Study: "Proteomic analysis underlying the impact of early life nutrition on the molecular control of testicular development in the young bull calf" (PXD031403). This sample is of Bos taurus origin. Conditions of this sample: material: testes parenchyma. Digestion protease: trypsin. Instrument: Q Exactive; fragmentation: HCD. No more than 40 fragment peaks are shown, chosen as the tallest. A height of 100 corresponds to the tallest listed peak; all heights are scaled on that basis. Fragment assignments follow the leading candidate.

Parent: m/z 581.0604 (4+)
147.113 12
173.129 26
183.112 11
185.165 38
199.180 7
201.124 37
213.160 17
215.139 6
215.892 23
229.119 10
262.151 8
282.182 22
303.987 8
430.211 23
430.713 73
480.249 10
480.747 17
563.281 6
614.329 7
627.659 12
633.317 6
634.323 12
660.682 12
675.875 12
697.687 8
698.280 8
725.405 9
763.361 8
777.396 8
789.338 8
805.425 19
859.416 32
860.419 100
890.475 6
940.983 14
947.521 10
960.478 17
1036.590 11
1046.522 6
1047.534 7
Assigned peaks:
* 147.113 = y1+
* 1036.590 = y10+
* 675.875 = y13++
* 725.405 = y14++
* 805.425 = y15++
* 940.983 = y18++
* 627.659 = y18+++
* 660.682 = y19+++
* 213.160 = b2+
* 201.124 = y4-NH3++
* 1046.522 = y20-NH3++
* 634.323 = b12-H2O++
* 185.165 = a2+
Peptide: IVEVN[Deamidated]GVC[Carbamidomethyl]VEGKPHGEVVSAIK
Chance of being right: 85%
Modified residues: deamidation on N5 and carbamidomethylation on C8 | Molecular formula: C101H169N27O33S | Intensity explained: 31% | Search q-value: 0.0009 | Neutral mass: 2320.212 Da | Stretches of unproven order: I1-V2, N5-V7, E10-K12, P13-I21